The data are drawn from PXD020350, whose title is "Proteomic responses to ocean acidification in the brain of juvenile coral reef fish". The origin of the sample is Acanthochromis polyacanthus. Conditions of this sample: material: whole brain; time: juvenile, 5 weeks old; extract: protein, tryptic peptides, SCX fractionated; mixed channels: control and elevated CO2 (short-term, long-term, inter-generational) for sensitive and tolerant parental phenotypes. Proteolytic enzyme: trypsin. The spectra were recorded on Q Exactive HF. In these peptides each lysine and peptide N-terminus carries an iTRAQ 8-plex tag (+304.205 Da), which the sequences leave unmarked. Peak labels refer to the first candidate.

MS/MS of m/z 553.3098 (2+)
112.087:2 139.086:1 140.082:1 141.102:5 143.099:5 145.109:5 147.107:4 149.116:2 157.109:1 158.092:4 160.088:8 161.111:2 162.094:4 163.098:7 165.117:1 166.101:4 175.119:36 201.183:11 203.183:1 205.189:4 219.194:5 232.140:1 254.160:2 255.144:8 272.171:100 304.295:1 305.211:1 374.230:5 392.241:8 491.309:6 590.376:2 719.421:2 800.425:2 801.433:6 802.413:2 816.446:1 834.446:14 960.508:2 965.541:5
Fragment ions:
y1 175.119
y2 272.171
b1 392.241
b2 491.309
b3 590.376
b4 719.421
b5 834.446
y1-H2O 157.109
y1-NH3 158.092
y2-H2O 254.160
y2-NH3 255.144
b5-H2O 816.446
imm. R-NH3 112.087
cleaved tag 305.211
Potential peptides:
1. SVVEDPR	98%
PTMs: only the fixed ones; Chemical formula: C40[13C]7H80N13[15N]O16; Mass error: -2.8 ppm; Bonds covered: 6 of 6; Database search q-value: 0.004; Measured neutral mass: 1104.605 Da; Residues whose order the peaks leave open: none